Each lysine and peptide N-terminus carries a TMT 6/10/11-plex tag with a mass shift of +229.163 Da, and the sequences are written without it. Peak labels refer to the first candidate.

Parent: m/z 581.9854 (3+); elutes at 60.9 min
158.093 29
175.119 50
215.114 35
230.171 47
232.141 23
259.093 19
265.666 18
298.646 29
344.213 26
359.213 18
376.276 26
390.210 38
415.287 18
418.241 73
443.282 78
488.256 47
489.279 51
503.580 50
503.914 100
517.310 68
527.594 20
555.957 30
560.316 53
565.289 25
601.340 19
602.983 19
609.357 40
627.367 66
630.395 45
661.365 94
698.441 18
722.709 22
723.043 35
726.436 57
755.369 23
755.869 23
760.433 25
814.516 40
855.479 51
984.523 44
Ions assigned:
158.093 y1-NH3
175.119 y1
215.114 y2-NH3
230.171 cleaved tag
232.141 y2
259.093 internal-EE
344.213 b1
390.210 y4
415.287 a2
443.282 b2
489.279 y5
560.316 y6
609.357 b4-H2O
627.367 b4
661.365 y7
698.441 a5
726.436 b5
760.433 y8
855.479 b6
984.523 b7
Sequences that fit: {"NVPSVEEVTAVSAGR": "secure, 99%"}
Modified residues: only the fixed ones; Formula: C71[13C]4H127N20[15N]O26; Monoisotopic mass: 1742.9366 Da; Backbone bonds with an ion: 12 of 14; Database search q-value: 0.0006; From protein: Myosin 10A, isoform D (Myo10A, Q0KHU0); Position in protein: 2801-2815; Organism: Drosophila melanogaster; Precursor neutral mass: 1742.934 Da; Residues the ladder does not order: P3-S4, S12-A13

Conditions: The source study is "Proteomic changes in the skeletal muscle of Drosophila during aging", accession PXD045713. Sample source (organism): Drosophila melanogaster. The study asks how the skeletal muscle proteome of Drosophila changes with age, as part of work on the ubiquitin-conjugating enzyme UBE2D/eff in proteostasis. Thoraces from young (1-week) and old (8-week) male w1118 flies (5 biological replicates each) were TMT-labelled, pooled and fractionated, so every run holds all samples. Proteolysis was carried out with trypsin. Tandem mass spectra were obtained on Orbitrap Fusion by means of HCD fragmentation.